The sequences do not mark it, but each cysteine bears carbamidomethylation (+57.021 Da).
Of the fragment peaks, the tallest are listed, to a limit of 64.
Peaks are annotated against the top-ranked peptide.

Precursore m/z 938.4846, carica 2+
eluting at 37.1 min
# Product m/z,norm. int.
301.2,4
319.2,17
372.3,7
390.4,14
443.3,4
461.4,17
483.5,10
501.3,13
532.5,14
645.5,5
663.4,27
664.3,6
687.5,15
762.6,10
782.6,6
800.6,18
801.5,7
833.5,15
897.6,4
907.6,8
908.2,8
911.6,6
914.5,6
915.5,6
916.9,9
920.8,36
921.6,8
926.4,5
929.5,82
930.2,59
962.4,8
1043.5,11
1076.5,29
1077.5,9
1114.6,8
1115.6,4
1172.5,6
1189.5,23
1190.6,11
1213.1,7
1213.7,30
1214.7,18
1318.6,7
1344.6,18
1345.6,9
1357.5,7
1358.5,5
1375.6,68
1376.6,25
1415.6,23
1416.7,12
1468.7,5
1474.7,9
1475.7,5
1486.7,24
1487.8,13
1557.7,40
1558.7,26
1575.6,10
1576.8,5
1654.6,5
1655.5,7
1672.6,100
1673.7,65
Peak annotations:
1672.6 → b17
929.5 → precursor-18^2
1375.6 → y14
1673.7 → b17 13C
1557.7 → b16
1213.7 → b12
1076.5 → y11
663.4 → y7
1558.7 → b16 13C
1376.6 → y14 13C
1486.7 → b15
1189.5 → y12
1415.6 → b14
1344.6 → b13
1214.7 → b12 13C
800.6 → b8
461.4 → y5
319.2 → y3
833.5 → y9
687.5 → b7
390.4 → y4
532.5 → y6
1487.8 → b15 13C
501.3 → b5
1416.7 → b14 13C
1043.5 → b10
1190.6 → y12 13C
1575.6 → y16
483.5 → b5-18
762.6 → y8
1474.7 → y15
1077.5 → y11 13C
1345.6 → b13 13C
962.4 → y10
1114.6 → b11
1318.6 → y13
372.3 → y4-18
1357.5 → y14-18
801.5 → b8 13C
664.3 → y7 13C
914.5 → b9
1172.5 → y12-17
782.6 → b8-18
645.5 → y7-18
1358.5 → y14-18 13C
1468.7 → b15-18
1475.7 → y15 13C
1115.6 → b11 13C
443.3 → y5-18
897.6 → b9-17
Peptide matches:
* KATTVGEINEAVMAAAN[Deamidated]GK - very strong
Mods: deamidation on N17; Formula: C78H134N22O29S; Precursor mass error: +7.4 ppm; Bonds covered: 15 of 18; Protein's organism: Rhizobium johnstonii; Measured neutral mass: 1874.955 Da

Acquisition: The sample derives from Rhizobium johnstonii 3841. The sample: strain: 3841; material: bacterial cells (nodule bacteroids mixed with free-living cells); mix: unlabelled pea nodule bacteroids vs 15N-labelled free-living cells (AMS with succinate). Proteins were proteolysed with trypsin. MS instrument: LTQ Orbitrap | fragmentation: CID. Fragment masses are of low resolution, good to about 0.5 m/z.